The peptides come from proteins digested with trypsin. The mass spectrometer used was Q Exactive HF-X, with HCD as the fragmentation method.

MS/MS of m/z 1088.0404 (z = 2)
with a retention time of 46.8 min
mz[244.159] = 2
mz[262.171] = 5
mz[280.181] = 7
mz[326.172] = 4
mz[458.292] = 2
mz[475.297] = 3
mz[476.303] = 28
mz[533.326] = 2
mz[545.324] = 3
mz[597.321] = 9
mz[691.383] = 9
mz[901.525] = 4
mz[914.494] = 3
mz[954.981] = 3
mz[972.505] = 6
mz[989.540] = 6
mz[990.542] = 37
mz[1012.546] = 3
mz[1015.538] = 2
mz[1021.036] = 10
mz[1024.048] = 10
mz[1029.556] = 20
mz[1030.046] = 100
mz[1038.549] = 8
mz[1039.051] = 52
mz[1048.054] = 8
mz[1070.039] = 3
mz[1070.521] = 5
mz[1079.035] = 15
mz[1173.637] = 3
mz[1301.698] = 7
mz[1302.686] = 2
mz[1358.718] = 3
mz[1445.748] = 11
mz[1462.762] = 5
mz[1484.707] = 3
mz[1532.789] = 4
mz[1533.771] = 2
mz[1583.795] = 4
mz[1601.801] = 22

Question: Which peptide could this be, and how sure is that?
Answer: GSSPSIR(+6)PIQGSQGSSS(ph)PVEK(+4)
ID confidence: high
Not ruled out: none found

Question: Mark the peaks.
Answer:
m/z 280.181: y2
m/z 476.303: y4
m/z 1484.707: y14
m/z 972.505: y18^2
m/z 691.383: b7
m/z 901.525: b9
m/z 1173.637: b12
m/z 1301.698: b13
m/z 1358.718: b14
m/z 1445.748: b15
m/z 1532.789: b16
m/z 262.171: y2-H2O
m/z 458.292: y4-H2O
m/z 545.324: y5-H3PO4
m/z 1012.546: b10-NH3
m/z 1601.801: b17-H3PO4
m/z 1039.051: precursor-H3PO4^2
m/z 1079.035: precursor-H2O^2
m/z 326.172: int PVE

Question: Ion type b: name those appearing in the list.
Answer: b7, b9, b12, b13, b14, b15 and b16.